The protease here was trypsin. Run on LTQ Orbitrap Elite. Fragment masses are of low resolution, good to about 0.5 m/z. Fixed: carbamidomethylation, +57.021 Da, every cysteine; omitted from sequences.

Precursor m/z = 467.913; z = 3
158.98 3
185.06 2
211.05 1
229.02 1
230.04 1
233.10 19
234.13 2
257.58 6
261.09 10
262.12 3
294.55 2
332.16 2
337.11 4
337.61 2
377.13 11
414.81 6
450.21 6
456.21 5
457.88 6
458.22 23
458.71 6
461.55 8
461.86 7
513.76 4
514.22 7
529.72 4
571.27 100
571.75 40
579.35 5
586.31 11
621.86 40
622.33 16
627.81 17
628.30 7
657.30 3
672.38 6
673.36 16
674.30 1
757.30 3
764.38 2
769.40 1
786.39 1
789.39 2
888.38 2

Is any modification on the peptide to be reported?
Negative.

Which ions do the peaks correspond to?
377.13 is y3 +AMR, 514.22 is y4 +H, 257.58 is y4^2, 571.75 is y10^2, 627.81 is y11^2 +I, 261.09 is b2 +FI, 757.30 is b7, 888.38 is b8 +M, 513.76 is b9^2 +H, 233.10 is a2, 461.86 is prec-18^3

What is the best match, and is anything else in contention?
  FIGRPVSMHAMR, near certain